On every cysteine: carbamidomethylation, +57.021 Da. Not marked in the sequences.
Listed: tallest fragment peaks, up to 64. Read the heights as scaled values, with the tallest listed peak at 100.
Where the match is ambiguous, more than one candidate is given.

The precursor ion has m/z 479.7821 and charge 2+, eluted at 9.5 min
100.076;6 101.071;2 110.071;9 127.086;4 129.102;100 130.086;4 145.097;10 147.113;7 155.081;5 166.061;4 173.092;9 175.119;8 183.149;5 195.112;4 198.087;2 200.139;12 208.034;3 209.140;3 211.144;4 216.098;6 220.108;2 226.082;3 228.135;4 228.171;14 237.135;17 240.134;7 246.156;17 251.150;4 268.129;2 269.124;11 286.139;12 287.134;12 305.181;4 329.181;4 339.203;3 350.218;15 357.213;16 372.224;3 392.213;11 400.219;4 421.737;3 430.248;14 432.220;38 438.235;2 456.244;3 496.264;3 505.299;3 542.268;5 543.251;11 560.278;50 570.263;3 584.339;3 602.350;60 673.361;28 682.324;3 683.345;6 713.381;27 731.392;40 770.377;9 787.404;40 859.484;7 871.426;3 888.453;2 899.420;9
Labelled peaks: 129.102 = y1-H2O | 130.086 = y1-NH3 | 147.113 = y1 | 200.139 = y2-H2O | 211.144 = b2-NH3 | 228.171 = b2 | 305.181 = y3 | 339.203 = b3-H2O | 357.213 = b3 | 392.213 = y4 | 421.737 = y8-NH3^2 | 430.248 = y8^2 | 456.244 = internal-PLSSA | 505.299 = y5 | 584.339 = y6-H2O | 602.350 = y6 | 713.381 = y7-H2O | 731.392 = y7 | 859.484 = y8
Shortlist:
* VKEPLSSAK	confident
PTMs: none
Formula: C42H75N11O14
Precursor mass error: +0.2 ppm
Share of listed intensity explained: 45%
Bonds covered: 7 of 8
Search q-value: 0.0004
Source protein: Cardiomyopathy-associated protein 5 (CMYA5, Q8N3K9)
Residues: 2881-2889
Stretches of unproven order: S7-A8

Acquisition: Sampled organism(s): Homo sapiens. Peptides were produced with trypsin as the protease. Acquisition details: instrument Q Exactive, fragmentation HCD.